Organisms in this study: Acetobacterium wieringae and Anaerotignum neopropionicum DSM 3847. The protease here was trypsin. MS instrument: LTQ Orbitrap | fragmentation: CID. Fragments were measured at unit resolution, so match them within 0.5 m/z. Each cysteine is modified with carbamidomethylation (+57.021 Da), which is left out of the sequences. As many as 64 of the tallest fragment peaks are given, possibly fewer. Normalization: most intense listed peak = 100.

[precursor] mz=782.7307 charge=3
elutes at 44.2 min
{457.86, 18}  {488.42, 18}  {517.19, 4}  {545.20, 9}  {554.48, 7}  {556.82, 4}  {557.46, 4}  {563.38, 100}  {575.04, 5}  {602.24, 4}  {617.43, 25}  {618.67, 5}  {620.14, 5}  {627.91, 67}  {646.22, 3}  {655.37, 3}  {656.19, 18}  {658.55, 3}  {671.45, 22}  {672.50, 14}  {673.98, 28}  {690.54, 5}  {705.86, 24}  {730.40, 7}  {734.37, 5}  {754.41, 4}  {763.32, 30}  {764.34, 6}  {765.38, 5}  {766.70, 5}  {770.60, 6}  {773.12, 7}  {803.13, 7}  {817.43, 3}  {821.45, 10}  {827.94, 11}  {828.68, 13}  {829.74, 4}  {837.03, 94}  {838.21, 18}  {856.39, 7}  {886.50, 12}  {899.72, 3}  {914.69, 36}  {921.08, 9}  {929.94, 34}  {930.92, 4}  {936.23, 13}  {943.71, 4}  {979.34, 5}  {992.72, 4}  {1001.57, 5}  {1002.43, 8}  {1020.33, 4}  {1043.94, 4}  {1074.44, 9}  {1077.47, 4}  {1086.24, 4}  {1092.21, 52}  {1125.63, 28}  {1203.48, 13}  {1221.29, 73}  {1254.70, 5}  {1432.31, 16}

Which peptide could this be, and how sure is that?
#1 AGMEVSVFDGVEPNPSIETVIR (high)

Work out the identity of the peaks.
y8++ at 457.86, y4 at 488.42, y10++ at 563.38, b12-H2O++ at 602.24, y5 at 617.43, y11++ at 627.91, b7-H2O at 656.19, y13++ at 705.86, y6 at 730.40, y14++ at 763.32, y7 at 817.43, b8 at 821.45, y15-H2O++ at 827.94, y15++ at 837.03, b17-H2O++ at 856.39, y16++ at 886.50, y8 at 914.69, b18-H2O++ or y17-H2O++ at 921.08, y17++ or b18++ at 929.94, b9 at 936.23, b11-H2O at 1074.44, y10 at 1125.63, b12-H2O at 1203.48, y11 at 1254.70

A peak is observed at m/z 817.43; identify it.
That peak, m/z 817.43, is y7: the last 7 residues (SIETVIR), charge 1+.